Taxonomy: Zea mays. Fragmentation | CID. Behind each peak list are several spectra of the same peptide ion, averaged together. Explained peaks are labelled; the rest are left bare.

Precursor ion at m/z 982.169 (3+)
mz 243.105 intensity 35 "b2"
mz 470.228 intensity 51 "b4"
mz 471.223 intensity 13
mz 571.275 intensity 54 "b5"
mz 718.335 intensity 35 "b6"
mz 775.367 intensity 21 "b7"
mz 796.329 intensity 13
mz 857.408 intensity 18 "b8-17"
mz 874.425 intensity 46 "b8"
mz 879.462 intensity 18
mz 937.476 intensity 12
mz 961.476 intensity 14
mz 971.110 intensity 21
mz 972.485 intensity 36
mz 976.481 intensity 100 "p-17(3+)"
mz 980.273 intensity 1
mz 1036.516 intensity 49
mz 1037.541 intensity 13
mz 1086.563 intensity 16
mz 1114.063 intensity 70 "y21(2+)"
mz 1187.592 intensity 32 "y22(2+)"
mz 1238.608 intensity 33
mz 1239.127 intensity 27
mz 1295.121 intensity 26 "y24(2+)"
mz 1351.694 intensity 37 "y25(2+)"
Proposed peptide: NQLNTFGVQADTAVYNHLLNVLAEGSR
Reliability: 90%
Modified residues: none; Formula: C128H202N38O42; Bond coverage: 7 of 26; Residues whose order the peaks leave open: N1-Q2, Q9-R27